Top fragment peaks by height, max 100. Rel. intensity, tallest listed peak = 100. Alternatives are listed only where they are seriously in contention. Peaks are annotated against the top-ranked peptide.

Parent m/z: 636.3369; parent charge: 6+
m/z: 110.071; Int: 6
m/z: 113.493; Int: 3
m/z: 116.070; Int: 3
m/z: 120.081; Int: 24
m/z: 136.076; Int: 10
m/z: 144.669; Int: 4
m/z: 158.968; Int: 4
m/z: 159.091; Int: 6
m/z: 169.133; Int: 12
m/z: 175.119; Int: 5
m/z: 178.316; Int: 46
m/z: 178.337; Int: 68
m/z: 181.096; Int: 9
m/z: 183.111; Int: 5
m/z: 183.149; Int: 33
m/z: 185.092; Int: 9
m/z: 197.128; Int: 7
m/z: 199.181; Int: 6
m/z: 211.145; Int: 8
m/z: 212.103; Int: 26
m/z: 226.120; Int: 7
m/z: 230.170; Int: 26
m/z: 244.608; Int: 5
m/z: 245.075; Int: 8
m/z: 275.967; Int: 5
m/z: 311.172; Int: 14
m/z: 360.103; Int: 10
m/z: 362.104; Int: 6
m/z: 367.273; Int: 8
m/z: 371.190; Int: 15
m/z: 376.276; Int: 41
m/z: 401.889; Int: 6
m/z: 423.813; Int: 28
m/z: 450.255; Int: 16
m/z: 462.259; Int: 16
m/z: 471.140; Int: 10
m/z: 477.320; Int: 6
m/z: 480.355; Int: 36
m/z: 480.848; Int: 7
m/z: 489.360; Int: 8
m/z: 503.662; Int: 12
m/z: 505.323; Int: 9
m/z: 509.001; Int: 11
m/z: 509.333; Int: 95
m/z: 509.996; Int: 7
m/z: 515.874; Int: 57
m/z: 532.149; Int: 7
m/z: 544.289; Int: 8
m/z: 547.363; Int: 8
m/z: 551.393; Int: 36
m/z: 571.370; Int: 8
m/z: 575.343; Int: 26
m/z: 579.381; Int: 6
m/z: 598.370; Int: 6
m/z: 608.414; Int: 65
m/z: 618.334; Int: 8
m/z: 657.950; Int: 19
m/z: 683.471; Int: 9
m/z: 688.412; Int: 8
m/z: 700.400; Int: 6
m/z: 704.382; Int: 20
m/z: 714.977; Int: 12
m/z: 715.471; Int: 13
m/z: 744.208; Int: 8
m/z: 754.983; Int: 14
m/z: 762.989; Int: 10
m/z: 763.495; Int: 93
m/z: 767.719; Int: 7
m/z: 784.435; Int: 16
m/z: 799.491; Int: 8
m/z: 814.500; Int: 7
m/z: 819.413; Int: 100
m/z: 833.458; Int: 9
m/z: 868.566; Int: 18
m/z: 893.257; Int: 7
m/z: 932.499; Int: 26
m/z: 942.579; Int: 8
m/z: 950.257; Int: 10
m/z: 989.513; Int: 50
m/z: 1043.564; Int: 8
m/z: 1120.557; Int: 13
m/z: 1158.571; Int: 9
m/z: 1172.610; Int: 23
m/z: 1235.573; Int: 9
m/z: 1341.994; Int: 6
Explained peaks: y1 +K[+229.1629] at 376.276, y2++ +K[+229.1629] at 367.273, y3++ +L at 423.813, y4++ +I at 480.355, y5++ +A at 515.874, y6++ +A at 551.393, y7++ +N at 608.414, y8++ +V at 657.950, y10++ +PN at 763.495, y10+++ at 509.333, y12++ +PL at 868.566, y12+++ at 579.381, b2 +[+229.1629]-TM at 462.259, b3 +L at 575.343, b4 +E at 704.382, b5 +D at 819.413, b6 +L at 932.499, b7 +G at 989.513, b8 +M at 1120.557, y10-NH3++ at 754.983, int PV-CO at 169.133, int PL-CO at 183.149, int PV at 197.128, int PL at 211.145, int PN at 212.103, int ED at 245.075, int PNV at 311.172, int DDE at 360.103, int MDD at 362.104, tag ion at 230.170
Rank 1: [+229.1629]-TMLEDLGMDDEGDDDPVPLPNVNAAILK[+229.1629]K[+229.1629] [very strong]
Molecular formula: C157[13C]12H277N36[15N]3O55S2
Calculated mass: 3811.9832 Da
Mass error: -1.4 ppm
Backbone bonds with an ion: 17 of 28
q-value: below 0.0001
Protein: S-phase kinase-associated protein 1 (SKP1, P63208)
Protein positions: 29-57
Taxon: Homo sapiens
Measured neutral mass: 3811.978 Da

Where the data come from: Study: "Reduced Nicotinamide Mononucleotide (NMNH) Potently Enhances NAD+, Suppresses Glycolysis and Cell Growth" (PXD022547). The analysed material came from Homo sapiens. Experimental condition: material: cultured cells. The proteins were cleaved with trypsin. The mass spectrometer used was Orbitrap Fusion Lumos, with HCD as the fragmentation method.